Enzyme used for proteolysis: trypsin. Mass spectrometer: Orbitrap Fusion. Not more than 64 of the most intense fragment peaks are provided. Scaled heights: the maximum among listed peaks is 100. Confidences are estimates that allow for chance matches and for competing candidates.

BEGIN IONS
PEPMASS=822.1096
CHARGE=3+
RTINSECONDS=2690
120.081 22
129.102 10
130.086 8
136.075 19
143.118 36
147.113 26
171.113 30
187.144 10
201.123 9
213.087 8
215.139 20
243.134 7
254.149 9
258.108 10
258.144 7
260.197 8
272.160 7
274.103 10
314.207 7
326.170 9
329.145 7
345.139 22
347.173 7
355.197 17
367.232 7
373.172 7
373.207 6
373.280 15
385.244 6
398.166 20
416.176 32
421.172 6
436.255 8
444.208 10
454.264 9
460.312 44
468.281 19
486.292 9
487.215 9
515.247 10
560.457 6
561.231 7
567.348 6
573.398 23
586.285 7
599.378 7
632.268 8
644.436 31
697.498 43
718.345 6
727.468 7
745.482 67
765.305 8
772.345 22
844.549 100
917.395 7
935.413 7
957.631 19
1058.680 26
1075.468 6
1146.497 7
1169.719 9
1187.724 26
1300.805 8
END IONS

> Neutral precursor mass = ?
2463.307 Da, which is the difference m/z − 1.00728 multiplied by 3.

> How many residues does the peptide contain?
It has 25 residues.

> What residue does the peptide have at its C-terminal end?
Lysine, written K.

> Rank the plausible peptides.
AVSDAAAGEYASAIETLVTAISLIK (99%)

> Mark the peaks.
147.113 y1, 260.197 y2, 373.280 y3, 187.144 y3²⁺, 460.312 y4, 573.398 y5, 644.436 y6, 745.482 y7, 844.549 y8, 957.631 y9, 1058.680 y10, 1187.724 y11, 1300.805 y12, 171.113 b2, 258.144 b3, 373.172 b4, 444.208 b5, 515.247 b6, 586.285 b7, 772.345 b9, 935.413 b10, 129.102 y1-H2O, 130.086 y1-NH3, 314.207 y6-NH3²⁺, 727.468 y7-H2O, 1169.719 y11-H2O, 917.395 b10-H2O, 1075.468 b12-H2O, 1146.497 b13-H2O, 143.118 a2, 201.123 internal VT, 215.139 internal TL, 243.134 internal IE, 254.149 internal SAI-H2O, 258.108 internal DAA, 272.160 internal SAI, 274.103 internal SDA, 329.145 internal DAAA, 345.139 internal SDAA, 373.207 internal TAIS, 385.244 internal LVTA, 421.172 internal AGEY, 136.075 immonium Y

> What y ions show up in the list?
y1, y2, y3, y4, y5, y6, y7, y8, y9, y10, y11 and y12.

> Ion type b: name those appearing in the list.
b2, b3, b4, b5, b6, b7, b9 and b10.

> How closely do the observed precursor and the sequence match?
Theory gives m/z 822.1109; the error is then -1.6 ppm.

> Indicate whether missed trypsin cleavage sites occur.
The peptide contains none.